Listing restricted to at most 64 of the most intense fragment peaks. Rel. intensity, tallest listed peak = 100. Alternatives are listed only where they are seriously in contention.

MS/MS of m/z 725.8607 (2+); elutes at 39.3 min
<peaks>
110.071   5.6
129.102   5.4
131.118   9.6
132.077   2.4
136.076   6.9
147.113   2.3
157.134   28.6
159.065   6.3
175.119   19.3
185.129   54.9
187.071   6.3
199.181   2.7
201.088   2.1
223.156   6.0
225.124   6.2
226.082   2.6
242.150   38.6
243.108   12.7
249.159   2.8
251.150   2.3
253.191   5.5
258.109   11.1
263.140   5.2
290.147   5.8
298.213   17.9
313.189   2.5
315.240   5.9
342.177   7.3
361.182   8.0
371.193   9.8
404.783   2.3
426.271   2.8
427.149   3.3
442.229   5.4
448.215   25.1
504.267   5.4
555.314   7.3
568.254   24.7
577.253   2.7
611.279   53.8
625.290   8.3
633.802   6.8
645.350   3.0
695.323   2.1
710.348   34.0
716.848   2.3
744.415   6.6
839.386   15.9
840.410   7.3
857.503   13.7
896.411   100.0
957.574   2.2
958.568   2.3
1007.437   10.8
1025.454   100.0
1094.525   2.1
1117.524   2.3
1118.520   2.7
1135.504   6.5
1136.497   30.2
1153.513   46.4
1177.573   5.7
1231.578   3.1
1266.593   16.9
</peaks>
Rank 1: ALLQEGEVYSADR, probability 0.99
PTMs: none
Formula: C62H99N17O23
Calculated monoisotopic mass: 1449.7100 Da
Precursor mass error: -2.2 ppm
From protein: Pre-mRNA-processing-splicing factor 8 (PRPF8, Q6P2Q9)
Measured neutral mass: 1449.707 Da
Ion assignments:
ion	m/z
imm. Y	136.076
a2	157.134
y1	175.119
b2	185.129
internal EG	187.071
internal LQ	242.150
internal QE	258.109
internal VY	263.140
y2	290.147
b3	298.213
y3	361.182
internal LQE	371.193
b4	426.271
y4	448.215
b5	555.314
y10-H2O++	568.254
y5	611.279
y11-NH3++	625.290
y11++	633.802
y6	710.348
y7	839.386
y8	896.411
y9-H2O	1007.437
y9	1025.454
y10-H2O	1135.504
y10	1153.513
y11	1266.593

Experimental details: The material is from Homo sapiens. Fragmentation | HCD.